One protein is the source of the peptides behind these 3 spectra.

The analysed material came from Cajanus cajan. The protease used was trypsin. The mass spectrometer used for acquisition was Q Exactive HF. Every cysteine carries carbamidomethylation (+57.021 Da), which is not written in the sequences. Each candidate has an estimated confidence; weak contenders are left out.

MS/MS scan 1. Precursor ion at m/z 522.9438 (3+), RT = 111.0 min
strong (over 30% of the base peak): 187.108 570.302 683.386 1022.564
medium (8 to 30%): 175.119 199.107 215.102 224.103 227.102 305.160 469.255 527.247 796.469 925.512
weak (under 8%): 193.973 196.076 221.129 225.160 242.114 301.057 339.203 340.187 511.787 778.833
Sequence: DVATSAPELLTFFR, near certain, 99%
Ion assignments:
- y1, 175.119
- a2, 187.108
- int PE-CO, 199.107
- b2, 215.102
- int PE, 227.102
- y2-NH3, 305.160
- int PEL, 340.187
- y3, 469.255
- y8^2, 511.787
- b6-H2O, 527.247
- y4, 570.302
- y5, 683.386
- y6, 796.469
- y7, 925.512
- y8, 1022.564

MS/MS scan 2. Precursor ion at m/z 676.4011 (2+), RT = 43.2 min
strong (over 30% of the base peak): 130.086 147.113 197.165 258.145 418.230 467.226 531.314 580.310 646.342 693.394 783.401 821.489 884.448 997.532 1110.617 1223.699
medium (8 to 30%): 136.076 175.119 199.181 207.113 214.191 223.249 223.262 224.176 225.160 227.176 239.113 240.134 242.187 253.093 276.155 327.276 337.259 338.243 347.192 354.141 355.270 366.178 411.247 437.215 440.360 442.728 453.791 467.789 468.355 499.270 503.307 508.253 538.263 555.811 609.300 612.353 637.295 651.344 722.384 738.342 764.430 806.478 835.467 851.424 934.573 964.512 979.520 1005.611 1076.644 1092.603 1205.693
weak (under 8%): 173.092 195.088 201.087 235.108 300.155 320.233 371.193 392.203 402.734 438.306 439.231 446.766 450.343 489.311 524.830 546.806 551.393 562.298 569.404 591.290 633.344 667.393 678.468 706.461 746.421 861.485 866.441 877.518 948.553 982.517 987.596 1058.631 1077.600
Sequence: KLLLTHDIAAEK, near certain, 99%
Ion assignments:
- y1-NH3, 130.086
- y1, 147.113
- int AE-CO, 173.092
- int LL-CO, 199.181
- int AE, 201.087
- a2, 214.191
- b2-H2O, 224.176
- b2-NH3, 225.160
- int LL, 227.176
- int TH, 239.113
- b2, 242.187
- int HD, 253.093
- y2-H2O, 258.145
- y2, 276.155
- int DIA, 300.155
- a3, 327.276
- b3-H2O, 337.259
- b3-NH3, 338.243
- y3, 347.192
- int THD, 354.141
- b3, 355.270
- int HDI, 366.178
- int DIAA, 371.193
- y7^2, 392.203
- b7-NH3^2, 402.734
- b7^2, 411.247
- y4, 418.230
- int HDIA, 437.215
- a4, 440.360
- y8^2, 442.728
- b4-H2O, 450.343
- int LTHD, 467.226
- b8^2, 467.789
- b4, 468.355
- y9^2, 499.270
- b9^2, 503.307
- y5, 531.314
- y10-H2O^2, 546.806
- b5-H2O, 551.393
- y10^2, 555.811
- b5, 569.404
- y11^2, 612.353
- y6, 646.342
- parent-H2O^2, 667.393
- a6, 678.468
- b6, 706.461
- y7, 783.401
- b7, 821.489
- y8-H2O, 866.441
- y8, 884.448
- b8, 934.573
- y9-H2O, 979.520
- b9-H2O, 987.596
- y9, 997.532
- b9, 1005.611
- b10-H2O, 1058.631
- b10, 1076.644
- y10-H2O, 1092.603
- y10, 1110.617
- b11, 1205.693
- y11, 1223.699

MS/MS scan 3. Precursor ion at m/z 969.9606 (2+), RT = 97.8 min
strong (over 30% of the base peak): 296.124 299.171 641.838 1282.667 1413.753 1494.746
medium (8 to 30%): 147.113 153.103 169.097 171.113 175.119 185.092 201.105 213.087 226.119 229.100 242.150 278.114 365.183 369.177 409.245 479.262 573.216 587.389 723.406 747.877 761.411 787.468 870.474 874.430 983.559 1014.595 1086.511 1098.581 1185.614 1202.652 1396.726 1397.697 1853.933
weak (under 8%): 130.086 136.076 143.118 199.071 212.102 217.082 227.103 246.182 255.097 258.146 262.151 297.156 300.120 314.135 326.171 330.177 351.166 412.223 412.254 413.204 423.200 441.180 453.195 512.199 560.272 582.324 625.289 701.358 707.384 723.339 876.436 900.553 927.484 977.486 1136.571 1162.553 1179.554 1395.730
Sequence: ESPMPDPSDLFTNVYVK, near certain, 99%
Ion assignments:
- y1-NH3, 130.086
- immonium Y, 136.076
- y1, 147.113
- int SP, 185.092
- b2-H2O, 199.071
- int PM-CO, 201.105
- int PD, 213.087
- b2, 217.082
- int PM, 229.100
- y2, 246.182
- b3-H2O, 296.124
- int DPS, 300.120
- b3, 314.135
- y3, 409.245
- int PSDL, 413.204
- int PMPD, 441.180
- int PDPSD, 512.199
- int PSDLF, 560.272
- y11^2, 641.838
- y6, 723.406
- y13^2, 747.877
- y7, 870.474
- y8, 983.559
- y9, 1098.581
- y10, 1185.614
- y11, 1282.667
- y12, 1397.697
- y13, 1494.746

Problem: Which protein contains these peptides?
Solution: Pyruvate dehydrogenase E1 component subunit alpha (KK1_012208, A0A151TFW1).

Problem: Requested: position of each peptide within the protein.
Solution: DVATSAPELLTFFR (49-62), KLLLTHDIAAEK (319-330), ESPMPDPSDLFTNVYVK (352-368).

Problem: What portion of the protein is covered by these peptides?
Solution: The peptides include 43 of the 393 residues of the protein (11%).